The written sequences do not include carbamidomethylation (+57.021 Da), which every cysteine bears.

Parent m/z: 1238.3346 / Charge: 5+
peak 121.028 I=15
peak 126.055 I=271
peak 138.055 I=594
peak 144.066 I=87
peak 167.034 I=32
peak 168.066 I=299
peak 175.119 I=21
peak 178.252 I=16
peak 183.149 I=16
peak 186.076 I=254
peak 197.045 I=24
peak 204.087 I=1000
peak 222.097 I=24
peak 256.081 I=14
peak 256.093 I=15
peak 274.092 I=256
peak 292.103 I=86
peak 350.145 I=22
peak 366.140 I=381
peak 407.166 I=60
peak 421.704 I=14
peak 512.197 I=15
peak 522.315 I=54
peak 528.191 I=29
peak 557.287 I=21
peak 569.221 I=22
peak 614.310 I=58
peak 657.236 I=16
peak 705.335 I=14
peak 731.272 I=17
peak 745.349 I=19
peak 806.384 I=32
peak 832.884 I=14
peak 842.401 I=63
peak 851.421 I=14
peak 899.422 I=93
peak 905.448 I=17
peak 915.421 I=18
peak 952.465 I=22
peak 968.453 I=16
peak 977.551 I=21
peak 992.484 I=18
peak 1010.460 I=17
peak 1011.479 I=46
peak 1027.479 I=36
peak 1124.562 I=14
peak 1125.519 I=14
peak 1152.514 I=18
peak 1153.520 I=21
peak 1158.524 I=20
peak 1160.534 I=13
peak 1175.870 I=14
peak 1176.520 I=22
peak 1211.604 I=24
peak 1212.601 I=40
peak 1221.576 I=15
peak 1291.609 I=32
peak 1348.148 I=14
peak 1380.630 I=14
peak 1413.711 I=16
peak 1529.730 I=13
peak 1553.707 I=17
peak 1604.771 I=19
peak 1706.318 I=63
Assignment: INGTQICPNDLVAFHDFSSDLENVPHLR plus an N-glycan near 2977 Da; its composition is open, taking the precursor as the M+2 isotope peak
Est. probability: 90%
Precursor neutral mass: 6186.637 Da
Peak annotations: 138.055: HexNAc fragment oxonium | 144.066: HexNAc fragment oxonium | 168.066: HexNAc-2H2O oxonium | 175.119: y1 | 186.076: HexNAc-H2O oxonium | 204.087: HexNAc oxonium | 274.092: NeuAc-H2O oxonium | 292.103: NeuAc oxonium | 366.140: HexHexNAc oxonium | 512.197: HexHexNAcFuc oxonium | 522.315: y4 | 528.191: Hex2HexNAc oxonium | 657.236: HexHexNAcNeuAc oxonium | 977.551: y8 | 1211.604: y21^2 | 1291.609: y22^2 | 1348.148: y23^2 | 1413.711: y12 | 1604.771: Y0^2 | 1706.318: Y1^2

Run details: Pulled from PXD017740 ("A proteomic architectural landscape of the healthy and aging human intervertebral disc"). Sample source (organism): Homo sapiens. Recorded for this sample: material: intervertebral disc; extract: 4M guanidine hydrochloride extract, tryptic peptides; fraction: high pH reversed-phase fraction 2. The protein sample was treated with trypsin for digestion. The spectra come from Orbitrap Fusion Lumos, and fragmentation was by HCD.